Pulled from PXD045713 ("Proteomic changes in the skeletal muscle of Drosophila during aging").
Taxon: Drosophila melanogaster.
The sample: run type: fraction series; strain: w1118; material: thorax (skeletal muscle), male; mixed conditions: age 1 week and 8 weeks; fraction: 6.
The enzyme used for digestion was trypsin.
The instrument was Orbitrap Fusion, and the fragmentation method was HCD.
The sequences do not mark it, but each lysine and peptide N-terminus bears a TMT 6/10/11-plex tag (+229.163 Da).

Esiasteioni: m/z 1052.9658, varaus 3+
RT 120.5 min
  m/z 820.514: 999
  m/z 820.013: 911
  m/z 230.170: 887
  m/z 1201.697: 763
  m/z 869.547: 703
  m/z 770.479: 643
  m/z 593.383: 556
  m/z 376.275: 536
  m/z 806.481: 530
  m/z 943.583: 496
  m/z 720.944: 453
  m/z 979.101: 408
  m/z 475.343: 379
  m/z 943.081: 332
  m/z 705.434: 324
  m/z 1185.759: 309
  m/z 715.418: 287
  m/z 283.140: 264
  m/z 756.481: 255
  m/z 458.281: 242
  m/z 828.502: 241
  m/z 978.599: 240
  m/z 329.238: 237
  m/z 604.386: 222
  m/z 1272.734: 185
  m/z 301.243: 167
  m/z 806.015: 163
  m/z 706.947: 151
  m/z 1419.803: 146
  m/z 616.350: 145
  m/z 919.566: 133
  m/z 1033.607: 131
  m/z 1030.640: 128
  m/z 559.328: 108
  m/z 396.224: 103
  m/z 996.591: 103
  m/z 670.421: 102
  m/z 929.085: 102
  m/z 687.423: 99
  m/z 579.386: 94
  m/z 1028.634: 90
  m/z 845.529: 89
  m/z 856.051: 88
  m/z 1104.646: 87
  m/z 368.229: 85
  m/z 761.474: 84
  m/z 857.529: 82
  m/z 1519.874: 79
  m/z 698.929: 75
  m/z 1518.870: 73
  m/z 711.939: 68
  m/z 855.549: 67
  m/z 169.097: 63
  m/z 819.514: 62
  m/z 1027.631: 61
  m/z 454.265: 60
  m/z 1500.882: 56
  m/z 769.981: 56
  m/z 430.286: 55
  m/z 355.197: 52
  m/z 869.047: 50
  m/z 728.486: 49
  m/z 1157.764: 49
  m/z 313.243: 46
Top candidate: VETGVLKPGTVVVFAPANITTEVK
Reliability: 99%
PTMs: only the fixed ones
Monoisotopic mass: 3155.8778 Da
Mass error: -0.7 ppm
Intensity explained: 87%
Protein match: Elongation factor 1-alpha 1 (eEF1alpha1, P08736)
Location: 267-290
Neutral mass: 3155.876 Da
Stretches of unproven order: P8-G9
Annotated peaks: b12^2+ M+1 at 820.514, b12^2+ at 820.013, intact tag at 230.170, y9 at 1201.697, b13^2+ at 869.547, b11^2+ at 770.479, b7^2+ at 593.383, y1 at 376.275, y5 at 806.481, b14^2+ M+1 at 943.583, b10^2+ at 720.944, b15^2+ M+1 at 979.101, y2 at 475.343, b14^2+ at 943.081, y4 at 705.434, b7 at 1185.759, b5 at 715.418, internal-PAN at 283.140, b2 at 458.281, b6 at 828.502, b15^2+ at 978.599, b1 at 329.238, y3 at 604.386, y10 at 1272.734, a1 at 301.243, y11 at 1419.803, b4 at 616.350, y6 at 919.566, y7 at 1033.607, b3 at 559.328, internal-PANI at 396.224, b9^2+ at 670.421, y4-H2O at 687.423, y8 at 1104.646, b11-H2O^2+ at 761.474, y12 M+1 at 1519.874, y12 at 1518.870, b10-H2O^2+ at 711.939, internal-AP at 169.097, internal-PGTVV at 454.265, a2 at 430.286, internal-PGTV at 355.197, a7 at 1157.764